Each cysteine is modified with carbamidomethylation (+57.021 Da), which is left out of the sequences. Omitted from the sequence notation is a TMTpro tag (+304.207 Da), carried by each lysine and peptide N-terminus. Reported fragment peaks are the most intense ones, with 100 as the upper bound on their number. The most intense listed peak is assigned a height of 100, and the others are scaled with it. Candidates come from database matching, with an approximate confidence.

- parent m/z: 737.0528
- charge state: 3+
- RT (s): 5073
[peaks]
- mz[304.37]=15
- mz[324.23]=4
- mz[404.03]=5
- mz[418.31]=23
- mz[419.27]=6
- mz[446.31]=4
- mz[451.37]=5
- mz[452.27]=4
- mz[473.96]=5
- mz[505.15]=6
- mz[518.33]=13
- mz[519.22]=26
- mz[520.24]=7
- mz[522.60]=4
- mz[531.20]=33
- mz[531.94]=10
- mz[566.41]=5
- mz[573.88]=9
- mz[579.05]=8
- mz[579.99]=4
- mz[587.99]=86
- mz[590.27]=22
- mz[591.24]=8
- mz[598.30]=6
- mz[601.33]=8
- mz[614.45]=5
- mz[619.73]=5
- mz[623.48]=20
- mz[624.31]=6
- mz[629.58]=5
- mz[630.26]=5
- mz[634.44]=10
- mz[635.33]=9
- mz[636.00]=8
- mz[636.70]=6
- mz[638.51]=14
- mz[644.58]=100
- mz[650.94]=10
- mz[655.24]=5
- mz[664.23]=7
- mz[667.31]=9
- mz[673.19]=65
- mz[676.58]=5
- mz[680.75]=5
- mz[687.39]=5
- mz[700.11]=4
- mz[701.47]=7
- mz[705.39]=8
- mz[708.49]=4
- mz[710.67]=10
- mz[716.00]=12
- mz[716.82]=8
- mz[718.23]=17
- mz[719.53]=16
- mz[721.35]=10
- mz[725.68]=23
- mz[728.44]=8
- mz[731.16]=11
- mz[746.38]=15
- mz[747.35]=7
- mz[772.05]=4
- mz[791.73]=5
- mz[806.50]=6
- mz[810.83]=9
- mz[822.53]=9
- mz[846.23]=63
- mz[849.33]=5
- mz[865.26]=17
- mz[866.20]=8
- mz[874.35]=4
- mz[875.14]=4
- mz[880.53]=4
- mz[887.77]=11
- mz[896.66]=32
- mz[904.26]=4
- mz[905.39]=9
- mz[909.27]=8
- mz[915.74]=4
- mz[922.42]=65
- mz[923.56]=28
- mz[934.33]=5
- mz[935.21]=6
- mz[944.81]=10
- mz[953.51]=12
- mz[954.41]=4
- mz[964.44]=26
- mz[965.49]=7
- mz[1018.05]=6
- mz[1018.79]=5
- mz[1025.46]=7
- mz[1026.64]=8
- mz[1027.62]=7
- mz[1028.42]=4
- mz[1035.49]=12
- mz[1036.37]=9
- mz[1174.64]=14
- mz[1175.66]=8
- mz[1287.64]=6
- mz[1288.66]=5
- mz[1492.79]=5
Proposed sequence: SLETNDPILGFQATNER
Assignment confidence: 99%
Modified residues: only the fixed ones | Molecular formula: C89[13C]7H154N24[15N]2O33 | Calculated monoisotopic mass: 2208.1347 Da | Share of listed intensity explained: 64% | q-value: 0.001 | Termini: one end was not made by the enzyme
Peak annotations:
y3+	418.31
y3+ isotope	419.27
y9++	518.33
y4+	519.22
y4+ isotope	520.24
b7++	531.20
b8++	587.99
y5+	590.27
y5+ isotope	591.24
y11++	623.48
b3+	634.44
b9++	644.58
b10++	673.19
y12++	680.75
y6+	718.23
precursor-H2O+++	731.16
b11++	746.38
b12++	810.83
b13++	846.23
y7+	865.26
y7+ isotope	866.20
b14++	896.66
y8-NH3+	905.39
y8+	922.42
y8+ isotope	923.56
b15++	953.51
b6+	964.44
b6+ isotope	965.49
b16++	1018.05
y9+	1035.49
y9+ isotope	1036.37
b8+	1174.64
b8+ isotope	1175.66
b9+	1287.64
b9+ isotope	1288.66

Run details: Sample source (organism): Homo sapiens. Urea lysis, reduction/alkylation, LysC/trypsin digestion, TMTpro 16-plex labelling, high-pH RP fractionation (24 proteome fractions; Fe-NTA then TiO2 phosphoenrichment), nanoLC C18 120 min on Orbitrap Fusion Lumos, SPS-MS3 for proteome, HCD MS2 for phosphoproteome. Cleaved with trypsin. Data were collected with CID fragmentation on Orbitrap Fusion Lumos. Fragments were measured at unit resolution, so match them within 0.5 m/z.